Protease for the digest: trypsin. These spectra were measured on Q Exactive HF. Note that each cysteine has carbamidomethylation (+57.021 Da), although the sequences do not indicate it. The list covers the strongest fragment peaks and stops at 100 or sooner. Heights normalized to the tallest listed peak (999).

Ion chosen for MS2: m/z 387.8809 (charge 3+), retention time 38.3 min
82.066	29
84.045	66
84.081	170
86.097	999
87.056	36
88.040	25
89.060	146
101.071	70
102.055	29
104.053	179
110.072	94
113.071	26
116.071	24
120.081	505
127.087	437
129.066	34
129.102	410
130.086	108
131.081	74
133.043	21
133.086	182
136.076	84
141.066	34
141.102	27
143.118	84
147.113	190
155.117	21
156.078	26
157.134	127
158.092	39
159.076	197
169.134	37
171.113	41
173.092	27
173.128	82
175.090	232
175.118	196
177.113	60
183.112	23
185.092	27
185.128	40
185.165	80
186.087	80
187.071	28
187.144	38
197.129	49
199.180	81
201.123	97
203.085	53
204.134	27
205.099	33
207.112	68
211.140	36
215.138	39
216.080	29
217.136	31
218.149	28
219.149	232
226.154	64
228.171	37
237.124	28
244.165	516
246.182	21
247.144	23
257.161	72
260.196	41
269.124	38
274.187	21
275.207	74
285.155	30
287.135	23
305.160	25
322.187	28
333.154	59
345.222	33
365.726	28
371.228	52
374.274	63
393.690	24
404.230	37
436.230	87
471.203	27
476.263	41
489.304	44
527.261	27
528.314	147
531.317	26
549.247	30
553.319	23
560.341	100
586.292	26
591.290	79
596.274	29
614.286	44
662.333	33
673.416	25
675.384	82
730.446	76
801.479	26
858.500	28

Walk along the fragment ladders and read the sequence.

The precursor sits at m/z 387.8809 with charge 3+, so the neutral mass is 1160.621 Da.

Reading the y ions from the C-terminus, with water plus a proton (19.018) as the start:
y1 147.113: +128.095 = K
y2 275.207: +128.094 = K
y3 374.274: +99.067 = V
y4 489.304: +115.030 = D
y5 560.341: +71.037 = A
y6 673.416: +113.075 = L/I
y7 730.446: +57.030 = G
y8 801.479: +71.033 = A
y9 858.500: +57.021 = G
Delta (MH+ - last y): 303.13 = a gap that fits M(+15.99) + R (order open)

The steps fix [gap 303.13]GAGLADVKK, where a mass stands for residues that they leave open. Any L could be I.

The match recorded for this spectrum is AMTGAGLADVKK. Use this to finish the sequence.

303.13 = AMT (calculated 303.125)
Calculated mass 1160.622 Da; observed 1160.621 Da.

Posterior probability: 99%
Fragment ions: y(1) = 147.113; y(2) = 275.207; y(3) = 374.274; y(4) = 489.304; y(5) = 560.341; y(6) = 673.416; y(7) = 730.446; y(7) 2+ = 365.726; y(8) = 801.479; y(9) = 858.500; b(2) = 203.085; y(1)-H2O = 129.102; y(1)-NH3 = 130.086; b(6)-H2O = 471.203; a(2) = 175.090; GAG internal = 186.087; TGAG internal = 287.135; Imm-K-NH3 = 84.081; Imm-L/I = 86.097; Imm-D = 88.040; Imm-M = 104.053